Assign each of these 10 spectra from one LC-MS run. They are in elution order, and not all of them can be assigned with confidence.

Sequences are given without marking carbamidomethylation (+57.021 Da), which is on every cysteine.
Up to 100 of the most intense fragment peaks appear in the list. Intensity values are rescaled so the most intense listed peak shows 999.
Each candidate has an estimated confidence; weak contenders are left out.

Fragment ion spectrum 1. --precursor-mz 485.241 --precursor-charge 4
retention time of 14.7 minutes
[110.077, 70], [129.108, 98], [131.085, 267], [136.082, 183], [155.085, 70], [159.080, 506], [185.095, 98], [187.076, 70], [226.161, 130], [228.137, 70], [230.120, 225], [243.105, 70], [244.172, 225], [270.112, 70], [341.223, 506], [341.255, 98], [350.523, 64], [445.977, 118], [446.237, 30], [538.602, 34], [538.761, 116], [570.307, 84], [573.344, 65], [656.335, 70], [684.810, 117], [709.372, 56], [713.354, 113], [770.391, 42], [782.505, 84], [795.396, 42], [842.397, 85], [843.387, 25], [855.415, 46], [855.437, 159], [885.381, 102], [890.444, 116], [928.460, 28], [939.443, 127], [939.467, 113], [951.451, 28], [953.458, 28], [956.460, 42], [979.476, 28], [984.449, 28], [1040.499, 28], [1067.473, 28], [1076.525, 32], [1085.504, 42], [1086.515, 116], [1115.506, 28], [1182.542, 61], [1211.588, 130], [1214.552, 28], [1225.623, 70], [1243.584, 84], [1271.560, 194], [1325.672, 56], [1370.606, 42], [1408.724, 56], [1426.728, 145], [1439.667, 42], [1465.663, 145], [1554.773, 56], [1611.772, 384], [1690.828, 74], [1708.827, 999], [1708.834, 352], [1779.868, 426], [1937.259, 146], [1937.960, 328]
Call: SAAPGETVSRPDHYEPPK
Match confidence: 90%
Modifications: none; Calculated monoisotopic mass: 1936.9279 Da; Backbone bonds with an ion: 8 of 17
Fragment ions:
| m/z | ion |
|---|---|
| 131.085 | a2 |
| 159.080 | b2 |
| 244.172 | y2 |
| 341.223 | y3 |
| 713.354 | b8 |
| 770.391 | y6 |
| 890.444 | y16^2 |
| 939.443 | b10-NH3 |
| 1225.623 | y10 |
| 1408.724 | y12-NH3 |
| 1554.773 | y13 |
| 1611.772 | y14 |
| 1690.828 | y15-H2O |
| 1708.827 | y15 |
| 1779.868 | y16 |
| 1937.960 | precursor |

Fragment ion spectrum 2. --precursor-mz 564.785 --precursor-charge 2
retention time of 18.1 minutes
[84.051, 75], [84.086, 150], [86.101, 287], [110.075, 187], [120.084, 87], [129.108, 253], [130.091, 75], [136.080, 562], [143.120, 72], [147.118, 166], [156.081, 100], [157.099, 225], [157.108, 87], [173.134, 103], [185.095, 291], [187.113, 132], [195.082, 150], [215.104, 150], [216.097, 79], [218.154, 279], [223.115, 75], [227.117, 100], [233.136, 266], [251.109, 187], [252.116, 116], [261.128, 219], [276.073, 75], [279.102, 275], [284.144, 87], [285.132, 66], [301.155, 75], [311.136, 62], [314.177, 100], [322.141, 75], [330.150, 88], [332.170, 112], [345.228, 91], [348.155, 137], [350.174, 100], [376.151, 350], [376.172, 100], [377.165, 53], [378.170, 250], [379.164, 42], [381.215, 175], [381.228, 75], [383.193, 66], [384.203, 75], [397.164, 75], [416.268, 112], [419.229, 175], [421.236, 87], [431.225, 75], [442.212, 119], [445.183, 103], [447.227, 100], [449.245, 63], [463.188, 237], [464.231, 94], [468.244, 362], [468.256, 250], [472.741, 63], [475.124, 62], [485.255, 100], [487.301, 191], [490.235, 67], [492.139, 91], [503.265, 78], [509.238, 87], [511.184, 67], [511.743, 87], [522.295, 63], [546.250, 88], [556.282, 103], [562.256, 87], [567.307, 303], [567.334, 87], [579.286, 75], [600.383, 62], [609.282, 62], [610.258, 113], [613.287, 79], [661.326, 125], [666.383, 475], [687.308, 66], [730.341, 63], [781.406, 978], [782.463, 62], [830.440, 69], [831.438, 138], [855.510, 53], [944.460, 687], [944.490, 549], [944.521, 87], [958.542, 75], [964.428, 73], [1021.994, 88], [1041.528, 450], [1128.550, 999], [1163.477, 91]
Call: SPYDVVSYAK
Match confidence: 99%
Modifications: none; Calculated monoisotopic mass: 1127.5499 Da; Backbone bonds with an ion: 8 of 9
Fragment ions:
| m/z | ion |
|---|---|
| 157.099 | a2 |
| 185.095 | b2 |
| 218.154 | y2 |
| 322.141 | internal-SYA |
| 330.150 | b3-H2O |
| 348.155 | b3 |
| 350.174 | internal-VSY |
| 376.151 | internal-PYD |
| 381.215 | y3 |
| 463.188 | b4 |
| 464.231 | y8-NH3^2 |
| 468.244 | y4 |
| 472.741 | y8^2 |
| 562.256 | b5 |
| 567.307 | y5 |
| 661.326 | b6 |
| 666.383 | y6 |
| 730.341 | b7-H2O |
| 781.406 | y7 |
| 944.460 | y8 |
| 964.428 | b9-H2O |
| 1041.528 | y9 |

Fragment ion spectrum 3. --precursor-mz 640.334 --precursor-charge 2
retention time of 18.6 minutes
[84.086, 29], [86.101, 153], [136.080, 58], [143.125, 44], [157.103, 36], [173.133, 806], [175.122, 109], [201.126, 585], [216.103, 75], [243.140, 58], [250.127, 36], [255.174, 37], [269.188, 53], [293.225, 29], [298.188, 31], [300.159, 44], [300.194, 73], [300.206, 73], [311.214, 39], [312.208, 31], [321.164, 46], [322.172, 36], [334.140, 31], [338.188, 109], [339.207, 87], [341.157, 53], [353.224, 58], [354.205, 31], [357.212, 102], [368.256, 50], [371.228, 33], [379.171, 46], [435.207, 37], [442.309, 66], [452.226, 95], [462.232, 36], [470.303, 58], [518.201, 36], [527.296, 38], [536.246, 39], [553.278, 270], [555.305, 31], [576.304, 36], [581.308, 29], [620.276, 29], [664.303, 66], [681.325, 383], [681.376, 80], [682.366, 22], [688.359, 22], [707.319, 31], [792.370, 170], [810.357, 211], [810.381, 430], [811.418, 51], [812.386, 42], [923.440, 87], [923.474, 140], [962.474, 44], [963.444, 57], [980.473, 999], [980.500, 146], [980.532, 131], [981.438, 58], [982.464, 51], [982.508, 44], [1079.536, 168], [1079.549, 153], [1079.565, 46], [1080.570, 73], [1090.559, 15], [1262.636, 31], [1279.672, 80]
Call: SLVGLEQTNYR
Match confidence: 99%
Modifications: none; Calculated monoisotopic mass: 1278.6568 Da; Backbone bonds with an ion: 9 of 10
Fragment ions:
| m/z | ion |
|---|---|
| 173.133 | a2 |
| 175.122 | y1 |
| 201.126 | b2 |
| 300.159 | internal-GLE |
| 300.194 | b3 |
| 321.164 | y2-NH3 |
| 338.188 | y2 |
| 339.207 | b4-H2O |
| 357.212 | b4 |
| 435.207 | y3-NH3 |
| 442.309 | a5 |
| 452.226 | y3 |
| 462.232 | y7^2 |
| 470.303 | b5 |
| 536.246 | y4-NH3 |
| 553.278 | y4 |
| 664.303 | y5-NH3 |
| 681.325 | y5 |
| 792.370 | y6-H2O |
| 810.381 | y6 |
| 811.418 | b8-NH3 |
| 923.474 | y7 |
| 962.474 | y8-H2O |
| 963.444 | y8-NH3 |
| 980.473 | y8 |
| 1079.549 | y9 |
| 1279.672 | precursor |

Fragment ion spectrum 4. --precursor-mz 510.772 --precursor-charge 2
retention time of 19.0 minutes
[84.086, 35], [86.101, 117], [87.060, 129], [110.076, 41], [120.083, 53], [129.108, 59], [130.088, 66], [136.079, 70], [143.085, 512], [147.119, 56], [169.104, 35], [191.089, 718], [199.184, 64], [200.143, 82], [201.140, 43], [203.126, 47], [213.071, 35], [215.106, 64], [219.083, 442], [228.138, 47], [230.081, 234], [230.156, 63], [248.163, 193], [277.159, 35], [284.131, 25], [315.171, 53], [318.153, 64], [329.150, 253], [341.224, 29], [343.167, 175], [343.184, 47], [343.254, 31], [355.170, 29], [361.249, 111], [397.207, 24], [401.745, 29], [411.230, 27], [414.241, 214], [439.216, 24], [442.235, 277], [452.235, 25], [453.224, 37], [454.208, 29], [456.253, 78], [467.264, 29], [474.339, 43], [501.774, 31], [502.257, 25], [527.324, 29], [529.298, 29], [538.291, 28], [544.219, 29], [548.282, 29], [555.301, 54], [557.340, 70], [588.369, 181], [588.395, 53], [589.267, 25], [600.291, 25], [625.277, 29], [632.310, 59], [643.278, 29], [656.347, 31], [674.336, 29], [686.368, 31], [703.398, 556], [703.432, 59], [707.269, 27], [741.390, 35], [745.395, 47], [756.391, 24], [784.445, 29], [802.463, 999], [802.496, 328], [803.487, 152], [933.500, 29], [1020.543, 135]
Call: SMVDNLITK
Match confidence: 99%
Modifications: none; Calculated monoisotopic mass: 1019.5321 Da; Backbone bonds with an ion: 7 of 8
Fragment ions:
| m/z | ion |
|---|---|
| 130.088 | y1-NH3 |
| 191.089 | a2 |
| 200.143 | internal-NL-CO |
| 215.106 | internal-VD |
| 219.083 | b2 |
| 228.138 | internal-NL |
| 230.081 | internal-DN |
| 230.156 | y2-H2O |
| 248.163 | y2 |
| 318.153 | b3 |
| 329.150 | internal-VDN |
| 341.224 | internal-NLI |
| 343.167 | internal-DNL |
| 361.249 | y3 |
| 401.745 | y7^2 |
| 442.235 | internal-VDNL |
| 456.253 | internal-DNLI |
| 467.264 | y8^2 |
| 474.339 | y4 |
| 501.774 | precursor-H2O^2 |
| 502.257 | precursor-NH3^2 |
| 588.369 | y5 |
| 643.278 | b6-NH3 |
| 686.368 | y6-NH3 |
| 703.398 | y6 |
| 784.445 | y7-H2O |
| 802.463 | y7 |
| 933.500 | y8 |
| 1020.543 | precursor |

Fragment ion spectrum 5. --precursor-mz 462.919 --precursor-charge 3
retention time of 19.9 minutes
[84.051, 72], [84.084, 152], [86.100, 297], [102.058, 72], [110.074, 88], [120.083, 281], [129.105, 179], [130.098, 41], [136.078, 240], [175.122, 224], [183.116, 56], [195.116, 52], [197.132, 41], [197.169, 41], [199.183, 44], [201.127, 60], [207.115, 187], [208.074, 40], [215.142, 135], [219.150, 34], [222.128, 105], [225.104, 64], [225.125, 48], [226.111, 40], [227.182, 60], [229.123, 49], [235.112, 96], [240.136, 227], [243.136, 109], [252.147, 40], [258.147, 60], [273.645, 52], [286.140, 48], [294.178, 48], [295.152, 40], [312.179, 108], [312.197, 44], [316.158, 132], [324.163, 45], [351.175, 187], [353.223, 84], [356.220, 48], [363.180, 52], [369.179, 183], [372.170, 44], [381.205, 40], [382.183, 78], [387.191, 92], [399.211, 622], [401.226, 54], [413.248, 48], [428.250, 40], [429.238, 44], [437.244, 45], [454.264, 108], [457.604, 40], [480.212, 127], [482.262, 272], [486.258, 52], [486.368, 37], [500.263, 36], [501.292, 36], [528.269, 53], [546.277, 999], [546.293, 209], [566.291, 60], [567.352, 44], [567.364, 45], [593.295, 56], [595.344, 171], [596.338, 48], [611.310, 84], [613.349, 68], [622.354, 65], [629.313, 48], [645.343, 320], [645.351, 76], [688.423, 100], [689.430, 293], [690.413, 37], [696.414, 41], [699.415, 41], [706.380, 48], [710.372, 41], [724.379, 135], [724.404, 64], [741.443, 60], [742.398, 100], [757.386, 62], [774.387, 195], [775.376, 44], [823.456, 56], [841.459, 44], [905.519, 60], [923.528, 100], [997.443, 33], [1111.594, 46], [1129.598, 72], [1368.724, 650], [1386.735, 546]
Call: EKELIEVFSHR
Match confidence: 99%
Modifications: none; Calculated monoisotopic mass: 1385.7303 Da; Backbone bonds with an ion: 9 of 10
Fragment ions:
| m/z | ion |
|---|---|
| 120.083 | imm. F |
| 175.122 | y1 |
| 225.125 | internal-EL-H2O |
| 240.136 | b2-H2O |
| 243.136 | internal-EL |
| 258.147 | b2 |
| 273.645 | y4^2 |
| 295.152 | y2-NH3 |
| 312.179 | y2 |
| 356.220 | internal-ELI |
| 369.179 | b3-H2O |
| 381.205 | y3-H2O |
| 382.183 | y3-NH3 |
| 387.191 | b3 |
| 399.211 | y3 |
| 482.262 | b4-H2O |
| 486.258 | b8-NH3^2 |
| 500.263 | b4 |
| 528.269 | y4-H2O |
| 546.277 | y4 |
| 595.344 | b5-H2O |
| 596.338 | b5-NH3 |
| 613.349 | b5 |
| 645.343 | y5 |
| 724.379 | b6-H2O |
| 742.398 | b6 |
| 774.387 | y6 |
| 823.456 | b7-H2O |
| 841.459 | b7 |
| 1111.594 | y9-H2O |
| 1129.598 | y9 |
| 1386.735 | precursor |

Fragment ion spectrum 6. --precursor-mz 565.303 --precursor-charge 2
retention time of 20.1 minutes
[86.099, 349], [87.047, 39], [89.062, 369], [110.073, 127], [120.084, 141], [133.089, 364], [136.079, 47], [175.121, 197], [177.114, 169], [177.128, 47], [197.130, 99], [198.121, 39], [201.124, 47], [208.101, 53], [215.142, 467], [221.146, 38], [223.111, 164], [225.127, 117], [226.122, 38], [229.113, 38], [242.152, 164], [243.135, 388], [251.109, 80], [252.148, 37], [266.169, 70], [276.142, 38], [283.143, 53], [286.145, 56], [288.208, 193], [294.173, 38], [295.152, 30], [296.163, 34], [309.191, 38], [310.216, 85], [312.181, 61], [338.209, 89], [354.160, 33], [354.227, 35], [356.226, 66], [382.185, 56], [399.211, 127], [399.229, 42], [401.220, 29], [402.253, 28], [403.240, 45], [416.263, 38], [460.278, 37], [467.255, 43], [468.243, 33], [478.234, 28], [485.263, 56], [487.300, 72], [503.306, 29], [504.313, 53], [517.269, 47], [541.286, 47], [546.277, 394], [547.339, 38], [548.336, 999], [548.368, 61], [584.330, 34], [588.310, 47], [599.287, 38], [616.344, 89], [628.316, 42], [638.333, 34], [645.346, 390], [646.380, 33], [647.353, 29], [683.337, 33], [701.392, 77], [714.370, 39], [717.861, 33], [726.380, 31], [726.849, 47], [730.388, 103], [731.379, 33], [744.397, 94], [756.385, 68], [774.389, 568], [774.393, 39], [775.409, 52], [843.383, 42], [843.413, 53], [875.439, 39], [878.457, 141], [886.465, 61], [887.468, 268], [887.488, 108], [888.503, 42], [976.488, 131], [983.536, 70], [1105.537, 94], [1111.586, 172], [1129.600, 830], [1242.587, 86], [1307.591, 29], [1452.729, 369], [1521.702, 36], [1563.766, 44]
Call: ELIEVFSHR
Match confidence: 99%
Modifications: none; Calculated monoisotopic mass: 1128.5928 Da; Backbone bonds with an ion: 7 of 8
Fragment ions:
| m/z | ion |
|---|---|
| 86.099 | imm. L/I |
| 110.073 | imm. H |
| 120.084 | imm. F |
| 175.121 | y1 |
| 215.142 | a2 |
| 225.127 | b2-H2O |
| 243.135 | b2 |
| 295.152 | y2-NH3 |
| 312.181 | y2 |
| 338.209 | b3-H2O |
| 382.185 | y3-NH3 |
| 399.211 | y3 |
| 467.255 | b4-H2O |
| 485.263 | b4 |
| 546.277 | y4 |
| 584.330 | b5 |
| 628.316 | y5-NH3 |
| 645.346 | y5 |
| 756.385 | y6-H2O |
| 774.389 | y6 |
| 887.468 | y7 |
| 983.536 | y8-NH3 |
| 1129.600 | precursor |

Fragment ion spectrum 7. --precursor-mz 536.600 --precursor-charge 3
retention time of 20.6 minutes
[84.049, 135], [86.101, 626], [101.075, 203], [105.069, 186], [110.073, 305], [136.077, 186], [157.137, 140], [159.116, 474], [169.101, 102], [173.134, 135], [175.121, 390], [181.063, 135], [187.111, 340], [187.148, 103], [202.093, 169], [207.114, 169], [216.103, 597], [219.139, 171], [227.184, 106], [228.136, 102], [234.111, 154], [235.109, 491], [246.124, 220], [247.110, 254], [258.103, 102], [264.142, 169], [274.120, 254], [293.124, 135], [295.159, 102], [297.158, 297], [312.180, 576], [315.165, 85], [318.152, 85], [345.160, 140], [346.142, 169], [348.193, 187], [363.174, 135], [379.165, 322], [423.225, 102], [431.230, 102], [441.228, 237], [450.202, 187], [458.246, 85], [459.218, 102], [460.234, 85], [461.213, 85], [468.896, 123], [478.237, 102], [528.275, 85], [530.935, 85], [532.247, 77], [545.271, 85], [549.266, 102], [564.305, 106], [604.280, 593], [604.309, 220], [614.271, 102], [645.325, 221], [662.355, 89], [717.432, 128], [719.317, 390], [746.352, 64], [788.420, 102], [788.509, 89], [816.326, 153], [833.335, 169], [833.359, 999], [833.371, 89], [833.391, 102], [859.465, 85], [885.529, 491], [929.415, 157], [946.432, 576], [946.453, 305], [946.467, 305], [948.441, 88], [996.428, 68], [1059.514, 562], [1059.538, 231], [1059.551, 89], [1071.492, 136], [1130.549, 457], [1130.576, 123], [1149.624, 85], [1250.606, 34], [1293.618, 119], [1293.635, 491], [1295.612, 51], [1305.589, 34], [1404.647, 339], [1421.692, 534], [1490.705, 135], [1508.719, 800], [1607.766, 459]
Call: VSQYALLNDYEHR
Match confidence: 99%
Modifications: none; Calculated monoisotopic mass: 1606.7740 Da; Backbone bonds with an ion: 12 of 12
Fragment ions:
| m/z | ion |
|---|---|
| 110.073 | imm. H |
| 136.077 | imm. Y |
| 159.116 | a2 |
| 169.101 | b2-H2O |
| 175.121 | y1 |
| 187.111 | b2 |
| 207.114 | internal-YA-CO |
| 228.136 | internal-LN |
| 235.109 | internal-YA |
| 297.158 | b3-H2O |
| 312.180 | y2 |
| 315.165 | b3 |
| 348.193 | internal-YAL |
| 379.165 | internal-SQY |
| 441.228 | y3 |
| 450.202 | internal-SQYA |
| 461.213 | b4-NH3 |
| 478.237 | b4 |
| 530.935 | precursor-NH3^3 |
| 532.247 | b5-NH3 |
| 549.266 | b5 |
| 604.280 | y4 |
| 645.325 | b6-NH3 |
| 662.355 | b6 |
| 719.317 | y5 |
| 746.352 | y12-NH3^2 |
| 816.326 | y6-NH3 |
| 833.359 | y6 |
| 929.415 | y7-NH3 |
| 946.432 | y7 |
| 1059.514 | y8 |
| 1130.549 | y9 |
| 1293.618 | y10 |
| 1404.647 | y11-NH3 |
| 1421.692 | y11 |
| 1490.705 | y12-H2O |
| 1508.719 | y12 |

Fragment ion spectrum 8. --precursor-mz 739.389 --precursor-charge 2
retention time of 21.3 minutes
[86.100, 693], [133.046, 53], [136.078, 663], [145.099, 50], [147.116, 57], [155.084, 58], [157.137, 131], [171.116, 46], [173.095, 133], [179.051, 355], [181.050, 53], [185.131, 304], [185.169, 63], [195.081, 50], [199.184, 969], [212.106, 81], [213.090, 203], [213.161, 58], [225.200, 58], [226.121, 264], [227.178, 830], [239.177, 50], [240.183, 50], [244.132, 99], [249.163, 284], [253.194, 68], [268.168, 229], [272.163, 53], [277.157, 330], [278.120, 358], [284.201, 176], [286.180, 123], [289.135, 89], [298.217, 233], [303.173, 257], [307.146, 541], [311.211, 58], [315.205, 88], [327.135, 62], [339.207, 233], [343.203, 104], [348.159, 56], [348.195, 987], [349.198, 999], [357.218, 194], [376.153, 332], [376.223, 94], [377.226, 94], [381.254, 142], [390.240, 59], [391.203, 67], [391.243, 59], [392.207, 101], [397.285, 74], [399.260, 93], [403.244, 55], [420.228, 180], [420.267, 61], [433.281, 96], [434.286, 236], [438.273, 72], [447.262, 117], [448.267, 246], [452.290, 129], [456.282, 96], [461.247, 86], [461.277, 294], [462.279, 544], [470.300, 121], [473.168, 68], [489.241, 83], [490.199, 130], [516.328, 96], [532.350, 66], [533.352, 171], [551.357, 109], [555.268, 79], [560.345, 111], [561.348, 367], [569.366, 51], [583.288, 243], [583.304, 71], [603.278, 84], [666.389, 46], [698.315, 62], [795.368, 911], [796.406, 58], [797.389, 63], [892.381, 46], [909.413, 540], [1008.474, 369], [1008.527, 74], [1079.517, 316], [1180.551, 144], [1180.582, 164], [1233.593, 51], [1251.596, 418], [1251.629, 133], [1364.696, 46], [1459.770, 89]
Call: ILATAVNPDYICK
Match confidence: 99%
Modifications: only the fixed ones; Calculated monoisotopic mass: 1476.7647 Da; Backbone bonds with an ion: 11 of 12
Fragment ions:
| m/z | ion |
|---|---|
| 136.078 | imm. Y |
| 199.184 | a2 |
| 227.178 | b2 |
| 244.132 | internal-ATA |
| 272.163 | internal-TAV |
| 289.135 | y2-H2O |
| 298.217 | b3 |
| 307.146 | y2 |
| 376.153 | internal-PDY |
| 381.254 | b4-H2O |
| 399.260 | b4 |
| 420.228 | y3 |
| 452.290 | b5-H2O |
| 470.300 | b5 |
| 551.357 | b6-H2O |
| 569.366 | b6 |
| 583.288 | y4 |
| 666.389 | b7-NH3 |
| 698.315 | y5 |
| 795.368 | y6 |
| 892.381 | y7-NH3 |
| 909.413 | y7 |
| 1008.474 | y8 |
| 1079.517 | y9 |
| 1180.582 | y10 |
| 1233.593 | y11-H2O |
| 1251.596 | y11 |
| 1364.696 | y12 |

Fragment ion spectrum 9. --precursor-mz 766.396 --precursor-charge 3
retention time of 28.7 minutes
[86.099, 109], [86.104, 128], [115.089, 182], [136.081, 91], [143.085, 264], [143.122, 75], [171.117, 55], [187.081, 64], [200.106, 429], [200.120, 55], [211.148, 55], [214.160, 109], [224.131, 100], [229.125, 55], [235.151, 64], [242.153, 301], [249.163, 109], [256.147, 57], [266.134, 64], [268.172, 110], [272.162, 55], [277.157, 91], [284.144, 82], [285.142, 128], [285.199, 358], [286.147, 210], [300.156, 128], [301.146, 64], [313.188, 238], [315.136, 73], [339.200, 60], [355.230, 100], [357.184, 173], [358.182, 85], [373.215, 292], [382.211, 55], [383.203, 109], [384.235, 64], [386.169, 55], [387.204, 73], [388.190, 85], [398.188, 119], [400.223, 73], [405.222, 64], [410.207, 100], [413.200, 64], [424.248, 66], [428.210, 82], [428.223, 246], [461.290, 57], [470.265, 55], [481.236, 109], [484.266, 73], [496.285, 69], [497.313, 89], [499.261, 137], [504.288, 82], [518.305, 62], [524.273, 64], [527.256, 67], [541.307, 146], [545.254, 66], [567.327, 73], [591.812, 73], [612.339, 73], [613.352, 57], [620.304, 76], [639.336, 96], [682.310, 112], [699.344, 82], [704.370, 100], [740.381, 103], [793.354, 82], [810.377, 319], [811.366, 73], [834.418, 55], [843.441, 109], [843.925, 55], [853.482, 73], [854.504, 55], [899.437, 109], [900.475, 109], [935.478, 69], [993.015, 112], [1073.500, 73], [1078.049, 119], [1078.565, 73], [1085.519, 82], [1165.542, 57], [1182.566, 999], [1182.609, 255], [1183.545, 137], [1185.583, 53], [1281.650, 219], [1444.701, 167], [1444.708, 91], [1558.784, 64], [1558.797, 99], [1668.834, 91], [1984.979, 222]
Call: AAGLDAIQIYVPWNFHQPEK
Match confidence: 99%
Modifications: none; Calculated monoisotopic mass: 2296.1641 Da; Backbone bonds with an ion: 13 of 19
Fragment ions:
| m/z | ion |
|---|---|
| 86.099 | imm. L/I |
| 200.106 | b3 |
| 300.156 | internal-LDA |
| 313.188 | b4 |
| 373.215 | y3 |
| 400.223 | a5 |
| 410.207 | b5-H2O |
| 428.210 | b5 |
| 481.236 | b6-H2O |
| 499.261 | b6 |
| 545.254 | internal-PWNF |
| 612.339 | b7 |
| 620.304 | y5-H2O |
| 682.310 | internal-PWNFH |
| 740.381 | b8 |
| 834.418 | y13-H2O^2 |
| 843.441 | y13^2 |
| 853.482 | b9 |
| 899.437 | y7 |
| 935.478 | y15^2 |
| 993.015 | y16^2 |
| 1078.049 | y18^2 |
| 1085.519 | y8 |
| 1165.542 | y9-NH3 |
| 1182.566 | y9 |
| 1281.650 | y10 |
| 1444.701 | y11 |
| 1668.834 | y13-NH3 |
| 1984.979 | y16 |

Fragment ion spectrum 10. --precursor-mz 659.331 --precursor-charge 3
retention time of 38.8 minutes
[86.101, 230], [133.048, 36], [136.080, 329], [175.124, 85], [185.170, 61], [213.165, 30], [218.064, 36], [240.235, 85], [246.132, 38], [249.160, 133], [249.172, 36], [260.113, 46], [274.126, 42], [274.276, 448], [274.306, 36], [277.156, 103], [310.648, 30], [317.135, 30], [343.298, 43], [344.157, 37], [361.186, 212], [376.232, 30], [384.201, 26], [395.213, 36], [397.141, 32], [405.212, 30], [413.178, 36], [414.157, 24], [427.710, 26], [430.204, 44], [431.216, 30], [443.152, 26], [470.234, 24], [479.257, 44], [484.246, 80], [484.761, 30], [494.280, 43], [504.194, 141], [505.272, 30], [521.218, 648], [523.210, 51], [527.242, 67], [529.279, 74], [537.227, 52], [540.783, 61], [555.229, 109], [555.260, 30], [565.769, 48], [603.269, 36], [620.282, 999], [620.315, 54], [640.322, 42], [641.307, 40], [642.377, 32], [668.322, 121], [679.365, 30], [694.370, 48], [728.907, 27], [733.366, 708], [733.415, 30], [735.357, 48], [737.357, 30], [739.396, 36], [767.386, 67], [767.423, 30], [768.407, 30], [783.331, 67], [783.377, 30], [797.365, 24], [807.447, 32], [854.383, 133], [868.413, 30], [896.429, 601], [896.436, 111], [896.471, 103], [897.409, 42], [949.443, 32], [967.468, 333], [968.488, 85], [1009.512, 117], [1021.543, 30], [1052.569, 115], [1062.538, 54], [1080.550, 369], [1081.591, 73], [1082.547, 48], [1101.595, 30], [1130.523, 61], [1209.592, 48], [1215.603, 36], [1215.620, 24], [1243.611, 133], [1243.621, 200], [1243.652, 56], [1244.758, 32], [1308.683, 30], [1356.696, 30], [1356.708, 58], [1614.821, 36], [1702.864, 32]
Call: unassigned

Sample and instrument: The analysed material came from Schistosoma haematobium. First in-depth proteomic characterisation of Schistosoma haematobium extracts that interact with the host: adult excretory/secretory products, adult tegument, egg excretory/secretory products and soluble egg antigens. Adult ES, tegument and egg ES were fractionated by OFFGEL electrophoresis into 24 fractions per replicate, while soluble egg antigen samples were digested in solution; numbers of replicates differ between extracts. Sample conditions: run type: fraction series; strain: Egyptian strain; extract: OFFGEL fraction, trypsin digest; fraction: 9. Enzyme: trypsin. Spectrometer: TripleTOF 5600.